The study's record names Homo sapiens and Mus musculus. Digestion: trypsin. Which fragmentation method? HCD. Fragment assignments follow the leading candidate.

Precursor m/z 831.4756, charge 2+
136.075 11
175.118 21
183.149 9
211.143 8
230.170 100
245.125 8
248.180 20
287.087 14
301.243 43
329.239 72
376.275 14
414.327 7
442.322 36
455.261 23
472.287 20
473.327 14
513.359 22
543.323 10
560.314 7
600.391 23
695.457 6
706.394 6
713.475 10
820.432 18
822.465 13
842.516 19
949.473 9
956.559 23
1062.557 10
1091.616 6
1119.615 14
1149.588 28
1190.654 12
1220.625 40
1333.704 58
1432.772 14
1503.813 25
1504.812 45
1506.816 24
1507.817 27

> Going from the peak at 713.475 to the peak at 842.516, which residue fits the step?
Between the peaks lies a gap of 129.041, matching glutamate (E), for which the residue mass is 129.043.

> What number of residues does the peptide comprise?
Peptide length = 13 residues.

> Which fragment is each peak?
{"y1": 175.118, "y4": 472.287, "y5": 543.323, "y6": 706.394, "y7": 820.432, "y8": 949.473, "y9": 1062.557, "y10": 1149.588, "y11": 1220.625, "y12": 1333.704, "b1": 329.239, "b2": 442.322, "b3": 513.359, "b4": 600.391, "b5": 713.475, "b6": 842.516, "b7": 956.559, "b8": 1119.615, "b9": 1190.654, "y2-NH3": 245.125, "y4-NH3": 455.261, "a1": 301.243, "a2": 414.327, "p-H2O 2+": 822.465, "internal PL-CO": 183.149, "internal PL": 211.143, "imm Y": 136.075, "whole tag": 230.170}

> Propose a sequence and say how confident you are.
(tmt)-VIASLENYAPLSR - high

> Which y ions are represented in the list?
y1, y4, y5, y6, y7, y8, y9, y10, y11 and y12.

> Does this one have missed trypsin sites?
No, none.

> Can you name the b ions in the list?
b1, b2, b3, b4, b5, b6, b7, b8 and b9.